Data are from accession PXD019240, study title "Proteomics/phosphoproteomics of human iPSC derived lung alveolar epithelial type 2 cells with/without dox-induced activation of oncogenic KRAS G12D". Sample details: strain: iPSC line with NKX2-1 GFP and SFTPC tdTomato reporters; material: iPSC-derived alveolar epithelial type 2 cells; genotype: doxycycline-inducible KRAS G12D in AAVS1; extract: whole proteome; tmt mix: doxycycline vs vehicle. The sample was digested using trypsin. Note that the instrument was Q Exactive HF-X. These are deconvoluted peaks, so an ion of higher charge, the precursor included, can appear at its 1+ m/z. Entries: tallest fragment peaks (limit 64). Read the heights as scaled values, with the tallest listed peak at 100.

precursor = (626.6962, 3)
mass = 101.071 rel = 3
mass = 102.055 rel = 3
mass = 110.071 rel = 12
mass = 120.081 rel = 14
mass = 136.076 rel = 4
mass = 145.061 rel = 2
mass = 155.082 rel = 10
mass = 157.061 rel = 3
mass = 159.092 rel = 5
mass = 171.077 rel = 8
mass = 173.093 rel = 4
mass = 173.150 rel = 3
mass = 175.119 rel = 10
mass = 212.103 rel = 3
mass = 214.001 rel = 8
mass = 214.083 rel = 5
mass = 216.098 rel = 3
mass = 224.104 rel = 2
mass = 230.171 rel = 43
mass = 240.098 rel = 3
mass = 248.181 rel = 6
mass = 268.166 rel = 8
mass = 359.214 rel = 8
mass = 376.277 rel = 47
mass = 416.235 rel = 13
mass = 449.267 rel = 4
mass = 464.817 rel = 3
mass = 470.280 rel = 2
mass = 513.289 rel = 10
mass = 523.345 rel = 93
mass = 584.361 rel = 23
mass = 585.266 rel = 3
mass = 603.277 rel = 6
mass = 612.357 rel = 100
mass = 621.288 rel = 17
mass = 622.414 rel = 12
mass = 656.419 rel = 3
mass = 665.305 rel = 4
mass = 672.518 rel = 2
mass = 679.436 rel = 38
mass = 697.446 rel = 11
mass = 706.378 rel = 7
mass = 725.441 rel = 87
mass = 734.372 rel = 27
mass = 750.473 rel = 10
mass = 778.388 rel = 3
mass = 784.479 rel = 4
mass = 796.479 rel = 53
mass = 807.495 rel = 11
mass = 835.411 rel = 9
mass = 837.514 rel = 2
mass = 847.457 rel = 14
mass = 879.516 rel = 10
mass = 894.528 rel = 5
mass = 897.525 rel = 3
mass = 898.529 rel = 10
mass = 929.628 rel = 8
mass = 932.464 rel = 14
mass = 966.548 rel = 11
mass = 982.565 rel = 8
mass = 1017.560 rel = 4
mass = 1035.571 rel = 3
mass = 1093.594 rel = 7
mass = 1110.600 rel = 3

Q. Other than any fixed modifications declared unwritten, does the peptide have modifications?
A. Yes. Mods: a TMT 6/10/11-plex tag on the N-terminus and a TMT 6/10/11-plex tag on K15.

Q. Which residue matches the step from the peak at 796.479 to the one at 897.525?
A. Observed 101.046, residue mass 101.048, matched to threonine (T).

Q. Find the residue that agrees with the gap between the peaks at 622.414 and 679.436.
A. For a gap of 57.022, the match is glycine (G), with residue mass 57.021.

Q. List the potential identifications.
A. (tmt)-EGPVLATSSGAGVFK(tmt)
Match probability: 99%
Lower-ranked matches: none found

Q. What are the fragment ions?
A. [(376.277, "y1 +K(tmt)"), (523.345, "y2 +F"), (622.414, "y3 +V"), (679.436, "y4 +G"), (750.473, "y5 +A"), (807.495, "y6 +G"), (894.528, "y7 +S"), (359.214, "b1 +(tmt)-E"), (416.235, "b2 +G"), (513.289, "b3 +P"), (612.357, "b4 +V"), (725.441, "b5 +L"), (796.479, "b6 +A"), (897.525, "b7 +T"), (879.516, "b7-H2O"), (966.548, "b8-H2O"), (1110.600, "b10-H2O"), (584.361, "a4"), (697.446, "a5"), (145.061, "SG internal"), (155.082, "GP internal"), (173.093, "AT internal"), (216.098, "SGA internal"), (102.055, "immonium E"), (120.081, "immonium F"), (230.171, "whole tag")]

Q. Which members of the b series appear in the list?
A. b1, b2, b3, b4, b5, b6 and b7.

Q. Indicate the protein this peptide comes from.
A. Serine/threonine-protein kinase WNK1 (WNK1, Q9H4A3), residues 1842 to 1856.